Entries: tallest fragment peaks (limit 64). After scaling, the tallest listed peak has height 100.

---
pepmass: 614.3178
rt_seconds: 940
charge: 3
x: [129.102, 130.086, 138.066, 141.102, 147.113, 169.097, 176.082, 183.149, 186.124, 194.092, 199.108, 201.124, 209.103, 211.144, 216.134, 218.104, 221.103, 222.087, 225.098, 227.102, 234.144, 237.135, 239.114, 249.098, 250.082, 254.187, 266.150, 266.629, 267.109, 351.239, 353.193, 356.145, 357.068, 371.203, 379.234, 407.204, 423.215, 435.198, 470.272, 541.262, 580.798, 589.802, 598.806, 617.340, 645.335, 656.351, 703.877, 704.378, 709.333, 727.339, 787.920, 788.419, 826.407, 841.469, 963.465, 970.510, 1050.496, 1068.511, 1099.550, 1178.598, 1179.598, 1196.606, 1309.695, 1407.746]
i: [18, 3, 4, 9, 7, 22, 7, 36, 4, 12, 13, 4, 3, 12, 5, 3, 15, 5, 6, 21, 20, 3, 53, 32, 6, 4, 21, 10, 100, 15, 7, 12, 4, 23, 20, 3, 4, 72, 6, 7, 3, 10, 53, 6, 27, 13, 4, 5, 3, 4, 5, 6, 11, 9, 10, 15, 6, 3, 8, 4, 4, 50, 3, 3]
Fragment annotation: 147.11 [y1]; 234.14 [y2]; 371.20 [y3]; 470.27 [y4]; 656.35 [y5]; 841.47 [y7]; 970.51 [y8]; 1099.55 [y9]; 1196.61 [y10]; 598.81 [y10^2+]; 1309.70 [y11]; 703.88 [y12^2+]; 787.92 [y14^2+]; 267.11 [b2]; 435.20 [b4]; 218.10 [b4^2+]; 266.63 [b5^2+]; 645.34 [b6]; 129.10 [y1-H2O]; 130.09 [y1-NH3]; 216.13 [y2-H2O]; 353.19 [y3-H2O]; 1178.60 [y10-H2O]; 589.80 [y10-H2O^2+]; 249.10 [b2-H2O]; 239.11 [a2]; 407.20 [a4]; 617.34 [a6]; 141.10 [PA-CO internal]; 169.10 [PA internal]; 183.15 [PI-CO internal]; 186.12 [GK internal]; 199.11 [EP-CO internal]; 211.14 [PI internal]; 225.10 [HS internal]; 227.10 [EP internal]; 237.14 [VH internal]; 266.15 [PAP internal]; 356.15 [PEE internal]; 379.23 [PAPI internal]; 423.22 [WVH internal]; 541.26 [PEEGK internal]; 727.34 [PEEGKW internal]; 704.38 [y12^2+ iso1]; 788.42 [y14^2+ iso1]; 1179.60 [y10-H2O iso1]
Suggested sequence: HEPAPIPEEGKWVHSK
ID confidence: secure
Theoretical neutral mass: 1839.9268 Da | Intensity explained: 87% | Protein: NIF system FeS cluster assembly NifU N-terminal domain-containing protein (RIL182_01791, C7GFG2) | Residues: 19-34 | Species: Roseburia intestinalis | Measured neutral mass: 1839.932 Da | Order not shown by the fragments: H1-E2, P3-A4, G10-K11

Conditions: Source species: Roseburia intestinalis L1-82. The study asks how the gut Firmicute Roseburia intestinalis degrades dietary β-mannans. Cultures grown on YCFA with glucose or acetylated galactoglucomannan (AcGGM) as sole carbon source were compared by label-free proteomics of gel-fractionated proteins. Peptides were generated by digestion with trypsin. Acquisition details: instrument Q Exactive, fragmentation HCD.